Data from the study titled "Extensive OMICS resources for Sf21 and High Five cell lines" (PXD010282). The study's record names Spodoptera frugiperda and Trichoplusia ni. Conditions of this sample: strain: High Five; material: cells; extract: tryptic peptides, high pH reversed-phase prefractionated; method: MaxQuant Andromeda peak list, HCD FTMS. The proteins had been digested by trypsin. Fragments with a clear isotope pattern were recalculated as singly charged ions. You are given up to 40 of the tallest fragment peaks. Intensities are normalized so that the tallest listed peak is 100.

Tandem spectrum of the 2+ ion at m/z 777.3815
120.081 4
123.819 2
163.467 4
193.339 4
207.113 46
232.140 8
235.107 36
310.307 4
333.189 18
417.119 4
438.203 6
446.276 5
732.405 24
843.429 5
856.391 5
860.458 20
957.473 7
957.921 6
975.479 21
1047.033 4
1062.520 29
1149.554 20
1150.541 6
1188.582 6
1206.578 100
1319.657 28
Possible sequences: {"SFLGSSDQTNAITGR": 0.99}
PTMs: none
Elemental formula: C64H104N20O25
Monoisotopic mass: 1552.7481 Da
Precursor error: +0.2 ppm
Bonds covered: 10 of 14
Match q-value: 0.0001
Protein match: Oxysterol-binding protein (LOC113508929, A0A7E5X5M7)
Protein positions: 583-597
Organism: Trichoplusia ni
Neutral mass: 1552.748 Da
Order taken from the database: S1-F2, T9-A11, G14-R15
Fragment ions:
120.081 → F immonium
207.113 → a2
232.140 → y2
235.107 → b2
333.189 → y3
446.276 → y4
732.405 → y7
843.429 → y8-17
860.458 → y8
957.473 → y9-18
975.479 → y9
1062.520 → y10
1149.554 → y11
1188.582 → y12-18
1206.578 → y12
1319.657 → y13